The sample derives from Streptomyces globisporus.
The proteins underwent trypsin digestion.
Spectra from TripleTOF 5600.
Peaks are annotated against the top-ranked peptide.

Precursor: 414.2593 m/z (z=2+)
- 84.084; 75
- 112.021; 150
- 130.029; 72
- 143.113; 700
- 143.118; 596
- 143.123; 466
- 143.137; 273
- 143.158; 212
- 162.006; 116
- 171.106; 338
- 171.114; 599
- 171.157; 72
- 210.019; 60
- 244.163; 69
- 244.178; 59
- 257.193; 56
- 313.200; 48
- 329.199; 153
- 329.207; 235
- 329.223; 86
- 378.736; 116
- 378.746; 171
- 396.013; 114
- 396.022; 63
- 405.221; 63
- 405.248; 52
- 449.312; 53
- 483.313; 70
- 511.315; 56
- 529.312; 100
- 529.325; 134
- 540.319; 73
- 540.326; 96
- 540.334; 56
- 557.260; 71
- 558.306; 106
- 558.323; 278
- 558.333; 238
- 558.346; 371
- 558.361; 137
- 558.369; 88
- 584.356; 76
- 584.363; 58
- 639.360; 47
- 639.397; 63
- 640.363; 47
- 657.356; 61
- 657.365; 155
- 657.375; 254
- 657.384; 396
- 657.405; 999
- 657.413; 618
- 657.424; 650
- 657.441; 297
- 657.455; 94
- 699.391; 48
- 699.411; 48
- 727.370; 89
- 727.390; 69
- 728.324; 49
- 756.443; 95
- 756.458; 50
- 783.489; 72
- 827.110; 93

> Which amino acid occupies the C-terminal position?
K (lysine).

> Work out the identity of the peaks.
* 244.163 = y2 +PK
* 558.333 = y5 +GRT
* 657.405 = y6 +V
* 329.207 = y6++
* 756.458 = y7 +V
* 378.736 = y7++
* 171.114 = b2 +AV
* 483.313 = b5 +VGR
* 584.356 = b6 +T
* 540.326 = y5-H2O
* 639.397 = y6-H2O
* 143.118 = a2
* 405.248 = precursor-H2O++
* 313.200 = internal-VGR

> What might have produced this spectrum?
AVVGRTPK (confidence 0.95)

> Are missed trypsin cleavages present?
Yes; the enzyme missed 1, after R5.

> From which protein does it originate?
Large ribosomal subunit protein bL28 (rpmB, A0A2U8NK09), residues 38 to 45.

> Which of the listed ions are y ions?
y2, y5, y6 and y7.